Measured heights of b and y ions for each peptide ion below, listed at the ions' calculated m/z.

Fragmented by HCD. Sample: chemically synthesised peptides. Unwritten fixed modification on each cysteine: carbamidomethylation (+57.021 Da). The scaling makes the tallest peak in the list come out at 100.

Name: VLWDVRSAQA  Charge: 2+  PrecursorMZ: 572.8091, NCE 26
[213.160, 35] <b2>
[218.114, 5] <y2>
[399.239, 3] <b3>
[466.733, 21] <y8^2>
[514.266, 4] <b4>
[523.275, 6] <y9^2>
[528.285, 3] <b9^2>
[532.284, 9] <y5>
[631.352, 23] <y6>
[746.379, 37] <y7>
[769.436, 3] <b6>
[927.505, 9] <b8>
[932.458, 100] <y8>
[1045.542, 7] <y9>

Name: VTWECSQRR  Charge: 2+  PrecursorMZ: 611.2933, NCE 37
[175.119, 100] <y1>
[201.123, 33] <b2>
[273.659, 3] <y4^2>
[353.674, 71] <y5^2>
[387.203, 3] <b3>
[418.196, 10] <y6^2>
[511.235, 68] <y7^2>
[516.245, 9] <b4>
[546.311, 8] <y4>
[561.759, 78] <y8^2>
[706.341, 17] <y5>
[835.384, 11] <y6>
[1021.463, 10] <y7>
[1047.468, 18] <b8>

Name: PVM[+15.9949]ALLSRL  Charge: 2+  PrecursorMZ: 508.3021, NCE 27
[132.102, 3] <y1>
[197.128, 44] <b2>
[288.203, 3] <y2>
[344.164, 30] <b3>
[375.235, 16] <y3>
[410.241, 10] <y7^2>
[415.201, 15] <b4>
[442.755, 12] <b8^2>
[459.776, 14] <y8^2>
[488.319, 32] <y4>
[528.285, 9] <b5>
[601.403, 26] <y5>
[641.369, 4] <b6>
[672.440, 55] <y6>
[819.476, 100] <y7>
[918.544, 19] <y8>